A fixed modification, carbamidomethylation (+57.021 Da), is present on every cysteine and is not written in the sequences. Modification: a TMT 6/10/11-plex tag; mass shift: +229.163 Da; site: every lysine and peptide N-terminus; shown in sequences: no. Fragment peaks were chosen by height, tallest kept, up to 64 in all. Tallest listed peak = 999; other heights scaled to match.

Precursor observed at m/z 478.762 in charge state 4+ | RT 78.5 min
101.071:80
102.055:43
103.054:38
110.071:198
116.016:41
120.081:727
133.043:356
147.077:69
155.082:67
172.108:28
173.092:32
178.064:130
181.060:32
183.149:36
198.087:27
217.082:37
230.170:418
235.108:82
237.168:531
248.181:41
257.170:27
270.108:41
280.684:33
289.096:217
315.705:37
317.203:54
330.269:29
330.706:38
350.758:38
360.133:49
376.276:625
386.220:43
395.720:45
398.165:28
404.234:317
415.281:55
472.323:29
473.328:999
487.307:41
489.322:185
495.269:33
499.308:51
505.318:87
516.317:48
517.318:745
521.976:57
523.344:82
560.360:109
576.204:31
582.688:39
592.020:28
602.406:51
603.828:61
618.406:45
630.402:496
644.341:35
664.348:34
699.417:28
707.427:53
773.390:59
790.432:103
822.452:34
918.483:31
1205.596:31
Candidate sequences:
1) SSLICQATDFSPK [99%]
Theoretical neutral mass: 1911.0177 Da; Matched intensity: 79%; Backbone bonds with an ion: 11 of 12; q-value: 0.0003
Fragment ions:
y1: 376.276
y2: 473.328
y2^2: 237.168
y3: 560.360
y3^2: 280.684
y4: 707.427
y5: 822.452
b1: 317.203
b2: 404.234
b3: 517.318
b4: 630.402
b5: 790.432
b6: 918.483
b9: 1205.596
b2-18: 386.220
b3-18: 499.308
a3: 489.322
a4: 602.406
internal AT-18: 155.082
internal AT: 173.092
internal TD: 217.082
internal FS: 235.108
internal CQ: 289.096
internal CQA: 360.133
imm(Q): 101.071
imm(F): 120.081
imm(C(cam)): 133.043
whole tag: 230.170

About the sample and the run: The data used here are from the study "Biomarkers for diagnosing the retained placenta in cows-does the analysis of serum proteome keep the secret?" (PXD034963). Sample organism: Bos taurus. The sample: material: serum; time: 12-24 h after calving; mixed groups: retained placenta and physiologic puerperium samples plus pooled internal standard. Enzyme used for proteolysis: trypsin. Instrument for these spectra: Q Exactive.